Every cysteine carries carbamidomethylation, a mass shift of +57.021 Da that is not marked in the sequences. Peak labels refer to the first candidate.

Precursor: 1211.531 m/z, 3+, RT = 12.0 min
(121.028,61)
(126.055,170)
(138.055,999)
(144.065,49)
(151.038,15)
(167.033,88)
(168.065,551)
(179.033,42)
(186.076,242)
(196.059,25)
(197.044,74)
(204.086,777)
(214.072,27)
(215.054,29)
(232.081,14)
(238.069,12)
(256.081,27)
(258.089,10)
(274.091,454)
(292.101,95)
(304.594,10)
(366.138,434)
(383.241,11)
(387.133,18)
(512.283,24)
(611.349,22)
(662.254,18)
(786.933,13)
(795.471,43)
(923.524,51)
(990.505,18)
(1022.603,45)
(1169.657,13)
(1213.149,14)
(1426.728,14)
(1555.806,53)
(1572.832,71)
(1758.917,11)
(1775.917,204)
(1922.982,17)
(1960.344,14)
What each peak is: 383.241 [y(3)], 512.283 [y(4)], 611.349 [y(5)], 795.471 [y(7)], 923.524 [y(8)], 1022.603 [y(9)], 1169.657 [y(10)], 1426.728 [b(13)], 138.055 [HexNAc fragment], 144.065 [HexNAc fragment], 168.065 [HexNAc-2H2O], 186.076 [HexNAc-H2O], 204.086 [HexNAc], 274.091 [NeuAc-H2O], 292.101 [NeuAc], 366.138 [HexHexNAc], 786.933 [Y0(2+)], 1572.832 [Y0], 1775.917 [Y1]
Interpretation: TNSTFVQALVEHVK, glycosylated (about 2060 Da of glycan, composition uncertain)
Reliability: probable

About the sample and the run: Protease used: trypsin. The instrument in this experiment was Orbitrap Fusion Lumos.